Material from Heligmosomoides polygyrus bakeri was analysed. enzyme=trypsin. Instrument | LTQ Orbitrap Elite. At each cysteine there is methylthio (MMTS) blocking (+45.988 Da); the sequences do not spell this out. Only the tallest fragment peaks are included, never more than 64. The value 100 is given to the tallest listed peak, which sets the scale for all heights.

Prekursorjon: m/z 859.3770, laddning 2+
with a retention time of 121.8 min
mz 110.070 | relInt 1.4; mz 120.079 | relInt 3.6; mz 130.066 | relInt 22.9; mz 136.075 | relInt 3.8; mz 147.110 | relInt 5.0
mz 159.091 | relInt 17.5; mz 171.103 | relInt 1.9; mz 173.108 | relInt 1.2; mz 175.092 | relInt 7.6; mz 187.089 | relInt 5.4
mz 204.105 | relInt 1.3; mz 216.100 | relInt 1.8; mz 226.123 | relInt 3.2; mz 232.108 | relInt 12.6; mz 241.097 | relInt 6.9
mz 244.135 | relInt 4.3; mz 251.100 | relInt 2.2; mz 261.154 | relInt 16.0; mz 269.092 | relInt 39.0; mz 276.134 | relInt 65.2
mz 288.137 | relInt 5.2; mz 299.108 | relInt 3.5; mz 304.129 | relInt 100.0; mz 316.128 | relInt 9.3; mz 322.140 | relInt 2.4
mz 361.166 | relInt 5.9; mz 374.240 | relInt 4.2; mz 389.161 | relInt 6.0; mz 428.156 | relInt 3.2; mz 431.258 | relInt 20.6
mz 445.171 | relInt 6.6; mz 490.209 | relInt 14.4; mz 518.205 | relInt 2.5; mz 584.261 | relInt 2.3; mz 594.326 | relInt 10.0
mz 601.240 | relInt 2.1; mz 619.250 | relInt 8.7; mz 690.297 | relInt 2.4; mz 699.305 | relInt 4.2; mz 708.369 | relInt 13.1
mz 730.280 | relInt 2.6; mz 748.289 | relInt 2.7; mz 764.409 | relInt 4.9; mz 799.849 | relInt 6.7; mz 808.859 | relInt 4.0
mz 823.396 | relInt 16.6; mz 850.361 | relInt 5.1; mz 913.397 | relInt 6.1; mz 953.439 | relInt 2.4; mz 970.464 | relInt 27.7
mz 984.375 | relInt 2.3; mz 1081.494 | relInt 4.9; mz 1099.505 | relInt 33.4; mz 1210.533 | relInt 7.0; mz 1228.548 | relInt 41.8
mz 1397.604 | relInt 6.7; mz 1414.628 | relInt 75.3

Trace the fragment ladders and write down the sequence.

The 2+ precursor ion, m/z 859.3770, has neutral mass 1716.739 Da.

Series: y; read from: C-terminus; start: water plus a proton (19.018):
y2 261.154: +242.136 = a gap consistent with E + L/I, or K + N
y3 374.240: +113.086 = L/I
y4 431.258: +57.018 = G
y5 594.326: +163.068 = Y
y6 708.369: +114.043 = N
y7 823.396: +115.027 = D
y8 970.464: +147.068 = F
y9 1099.505: +129.041 = E
y10 1228.548: +129.043 = E
y11 1414.628: +186.080 = W
MH+ - last y ion: 303.12 = a gap consistent with M(+15.99) + R

Series: b; read from: N-terminus; start: a proton (1.007):
b2 304.129: +303.122 = a gap consistent with M(+15.99) + R
b3 490.209: +186.080 = W
b4 619.250: +129.041 = E
b5 748.289: +129.039 = E

These steps get as far as {303.122}WEEFDNYGL{242.136}, leaving the gaps open. I and L are not distinguished.

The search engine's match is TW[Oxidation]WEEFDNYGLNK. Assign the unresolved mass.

303.122 Da is TW[Oxidation], whose residues add up to 303.122.
242.136 Da is NK, whose residues add up to 242.138.
Total: 1716.742 Da calculated, 1716.739 Da from the precursor.

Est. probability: 90%
Annotation:
- 261.154: y(2)
- 374.240: y(3)
- 431.258: y(4)
- 594.326: y(5)
- 708.369: y(6)
- 823.396: y(7)
- 970.464: y(8)
- 1099.505: y(9)
- 1228.548: y(10)
- 1414.628: y(11)
- 808.859: y(12)(2+)
- 304.129: b(2)
- 490.209: b(3)
- 619.250: b(4)
- 748.289: b(5)
- 953.439: y(8)-NH3
- 1081.494: y(9)-H2O
- 1210.533: y(10)-H2O
- 1397.604: y(11)-NH3
- 699.305: y(11)-NH3(2+)
- 799.849: y(12)-H2O(2+)
- 601.240: b(4)-H2O
- 730.280: b(5)-H2O
- 276.134: a(2)
- 288.137: internal-WE-CO
- 316.128: internal-WE
- 361.166: internal-W[Oxidation]W-CO
- 389.161: internal-W[Oxidation]W
- 445.171: internal-WEE
- 518.205: internal-W[Oxidation]WE
- 120.079: immonium F
- 136.075: immonium Y
- 159.091: immonium W